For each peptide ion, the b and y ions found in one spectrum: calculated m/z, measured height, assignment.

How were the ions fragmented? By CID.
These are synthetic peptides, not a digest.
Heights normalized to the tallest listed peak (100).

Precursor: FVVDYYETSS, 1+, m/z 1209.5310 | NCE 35
461.239 3 b4
586.235 5 y5
624.303 15 b5
749.299 10 y6
787.366 30 b6
864.326 5 y7
916.409 52 b7
963.394 6 y8
1017.456 75 b8
1104.488 100 b9

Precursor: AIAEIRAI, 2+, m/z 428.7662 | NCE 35
132.102 1 y1
185.128 29 b2
203.139 3 y2
256.166 8 b3
336.706 10 y6^2+
359.240 9 y3
363.219 4 b7^2+
385.208 11 b4
393.248 3 y7^2+
472.324 20 y4
498.292 4 b5
601.367 17 y5
654.393 6 b6
672.404 100 y6
725.430 5 b7

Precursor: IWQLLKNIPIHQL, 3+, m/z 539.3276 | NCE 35
300.171 5 b2
304.182 14 y5^2+
360.724 2 y6^2+
391.750 4 b6^2+
397.219 3 y3
417.745 1 y7^2+
428.229 3 b3
448.771 16 b7^2+
481.793 5 y8^2+
505.313 16 b8^2+
510.303 6 y4
553.840 1 b9^2+
594.877 6 y10^2+
607.356 100 y5
610.382 1 b10^2+
654.397 7 b5
658.906 25 y11^2+
678.911 3 b11^2+
720.440 1 y6
742.940 6 b12^2+
751.946 6 y12^2+
782.492 5 b6
834.483 6 y7
896.535 22 b7
1009.619 5 b8

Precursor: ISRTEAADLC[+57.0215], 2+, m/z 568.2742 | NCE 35
179.048 30 y1
292.133 22 y2
357.224 3 b3
407.159 15 y3
422.712 8 b8^2+
458.272 2 b4
478.197 8 y4
479.254 16 b9^2+
549.234 6 y5
587.315 11 b5
658.352 17 b6
678.276 2 y6
729.389 45 b7
779.324 3 y7
844.416 48 b8
935.425 2 y8
957.500 100 b9
1022.457 2 y9

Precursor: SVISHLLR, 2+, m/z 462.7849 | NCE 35
175.119 6 y1
187.108 18 b2
269.677 12 y4^2+
288.203 9 y2
300.192 6 b3
313.193 13 y5^2+
369.735 100 y6^2+
375.729 7 b7^2+
387.224 4 b4
401.287 14 y3
419.269 7 y7^2+
524.283 3 b5
538.346 20 y4
625.378 56 y5
637.367 5 b6
738.462 48 y6
750.451 5 b7

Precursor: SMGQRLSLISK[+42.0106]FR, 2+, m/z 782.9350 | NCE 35
276.101 2 b3
322.187 11 y2
380.692 1 b7^2+
403.250 1 y6^2+
404.160 4 b4
437.234 2 b8^2+
446.766 2 y7^2+
492.293 15 y3
493.776 4 b9^2+
503.308 2 y8^2+
537.292 1 b10^2+
560.261 43 b5
579.325 67 y4
581.359 12 y9^2+
622.345 5 b11^2+
645.388 17 y10^2+
673.345 13 b6
673.899 30 y11^2+
692.409 46 y5
695.879 2 b12^2+
739.419 16 y12^2+
760.377 34 b7
805.493 29 y6
873.461 31 b8
892.525 84 y7
986.545 64 b9
1005.609 100 y8
1073.577 25 b10
1161.710 2 y9
1243.683 28 b11
1346.790 2 y11
1390.751 29 b12

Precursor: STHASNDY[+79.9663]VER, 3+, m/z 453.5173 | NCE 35
175.119 13 y1
202.119 7 y3^2+
299.633 3 b6^2+
304.162 70 y2
323.633 5 y4^2+
326.146 6 b3
357.146 35 b7^2+
381.147 50 y5^2+
397.183 4 b4
403.230 100 y3
438.168 20 y6^2+
478.661 44 b8^2+
481.684 4 y7^2+
484.215 7 b5
517.203 3 y8^2+
528.195 8 b9^2+
585.732 8 y9^2+
592.716 4 b10^2+
598.258 17 b6
636.256 2 y10^2+
646.260 44 y4
713.285 9 b7
761.287 8 y5
956.315 10 b8
1055.383 1 b9

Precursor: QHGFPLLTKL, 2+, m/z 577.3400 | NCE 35
260.197 25 y2
266.125 12 b2
361.245 25 y3
447.745 25 b8^2+
474.329 12 y4
511.793 88 b9^2+
513.311 38 y9^2+
684.465 100 y6
888.555 62 y8
894.483 25 b8

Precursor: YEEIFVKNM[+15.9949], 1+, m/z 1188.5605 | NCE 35
408.191 51 y3
422.156 15 b3
507.260 37 y4
535.240 17 b4
654.328 58 y5
682.308 32 b5
767.412 22 y6
781.377 89 b6
896.455 26 y7
909.472 20 b7
1023.515 100 b8
1025.497 3 y8

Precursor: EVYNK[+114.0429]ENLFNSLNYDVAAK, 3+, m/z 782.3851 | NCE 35
229.118 2 b2
289.187 18 y3
388.255 19 y4
390.698 2 y7^2+
392.182 4 b3
439.206 1 b6^2+
447.240 8 y8^2+
490.756 6 y9^2+
496.228 1 b7^2+
503.282 32 y5
506.225 5 b4
547.777 30 y10^2+
552.770 9 b8^2+
621.312 55 y11^2+
626.304 16 b9^2+
666.346 70 y6
677.854 16 y12^2+
683.325 15 b10^2+
726.841 22 b11^2+
734.875 14 y13^2+
748.362 16 b5
799.396 19 y14^2+
840.405 16 b13^2+
877.405 16 b6
893.473 71 y8
920.465 13 y15^2+
921.936 15 b14^2+
977.487 22 y16^2+
979.450 8 b15^2+
980.505 79 y9
991.448 12 b7
1028.984 8 b16^2+
1059.019 53 y17^2+
1064.503 17 b17^2+
1094.548 100 y10
1100.021 10 b18^2+
1104.532 21 b8
1108.553 1 y18^2+
1241.616 21 y11
1251.600 12 b9
1354.700 1 y12
1365.643 3 b10
1452.675 1 b11

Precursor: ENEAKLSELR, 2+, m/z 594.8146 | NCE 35
288.203 90 y2
373.135 14 b3
408.751 33 y7^2+
417.246 10 y3
473.272 10 y8^2+
504.278 67 y4
530.293 43 y9^2+
617.362 100 y5
685.352 10 b6
745.457 48 y6
816.494 48 y7
901.426 38 b8
945.536 10 y8

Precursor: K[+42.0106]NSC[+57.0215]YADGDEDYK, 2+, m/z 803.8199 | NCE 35
285.156 15 b2
310.176 19 y2
363.651 2 y6^2+
372.188 8 b3
425.203 5 y3
527.201 1 b9^2+
532.218 7 b4
554.246 12 y4
618.230 2 y10^2+
649.236 17 b11^2+
661.746 2 y11^2+
669.273 9 y5
695.282 13 b5
718.767 2 y12^2+
726.294 38 y6
730.767 1 b12^2+
766.319 27 b6
841.321 100 y7
881.346 15 b7
912.358 48 y8
938.367 2 b8
1053.394 10 b9
1075.422 32 y9
1182.437 4 b10
1235.452 16 y10
1297.464 25 b11
1322.484 40 y11
1436.527 3 y12
1460.527 5 b12

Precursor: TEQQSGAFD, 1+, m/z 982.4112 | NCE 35
281.113 1 y2
359.156 3 b3
487.215 13 b4
496.204 5 y5
574.247 20 b5
624.262 12 y6
631.268 7 b6
702.305 49 b7
752.321 28 y7
849.374 100 b8

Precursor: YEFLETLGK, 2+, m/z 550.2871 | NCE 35
204.134 2 y2
293.113 40 b2
317.218 2 y3
404.234 2 y7^2+
418.266 7 y4
440.182 11 b3
660.393 20 y6
682.308 3 b5
807.461 100 y7
896.440 2 b7
936.504 5 y8